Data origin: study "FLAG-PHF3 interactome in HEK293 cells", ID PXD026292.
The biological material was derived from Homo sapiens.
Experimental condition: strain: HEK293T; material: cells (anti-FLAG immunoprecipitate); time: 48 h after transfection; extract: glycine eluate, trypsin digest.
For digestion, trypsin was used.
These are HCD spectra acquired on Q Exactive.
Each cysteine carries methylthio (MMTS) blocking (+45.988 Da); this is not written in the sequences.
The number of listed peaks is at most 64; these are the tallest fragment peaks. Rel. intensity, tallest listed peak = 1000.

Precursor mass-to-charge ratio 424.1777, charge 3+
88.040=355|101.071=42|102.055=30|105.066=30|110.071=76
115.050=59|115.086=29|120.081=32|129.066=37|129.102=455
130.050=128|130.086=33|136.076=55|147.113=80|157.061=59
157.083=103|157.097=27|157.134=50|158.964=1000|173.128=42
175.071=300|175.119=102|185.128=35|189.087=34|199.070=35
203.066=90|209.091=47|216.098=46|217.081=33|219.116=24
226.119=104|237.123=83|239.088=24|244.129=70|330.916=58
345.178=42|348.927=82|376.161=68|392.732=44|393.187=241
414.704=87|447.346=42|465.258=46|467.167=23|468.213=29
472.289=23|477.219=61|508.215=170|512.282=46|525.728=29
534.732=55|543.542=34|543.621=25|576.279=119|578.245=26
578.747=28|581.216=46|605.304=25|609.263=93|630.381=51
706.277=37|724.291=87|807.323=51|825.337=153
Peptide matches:
#1 DSDKTDTDW[Dioxidation]R: 0.90
Modified residues: dioxidation on W9; Chemical formula: C50H75N15O24; Monoisotopic mass: 1269.5109 Da; Precursor error: +0.3 ppm; Cleavages seen: 9 of 9; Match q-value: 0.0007; Residues the ladder does not order: none
Fragment assignments: y1 175.119, y2 393.187, y3 508.215, y4 609.263, y5 724.291, y6 825.337, y7 2+ 477.219, y8 2+ 534.732, y9 2+ 578.245, b2 203.066, y2-NH3 376.161, y5-H2O 706.277, y6-H2O 807.323, y7-H2O 2+ 468.213, y8-H2O 2+ 525.728, a1 88.040, a2 175.071, int. DKT 345.178, y9 2+ M+1 578.747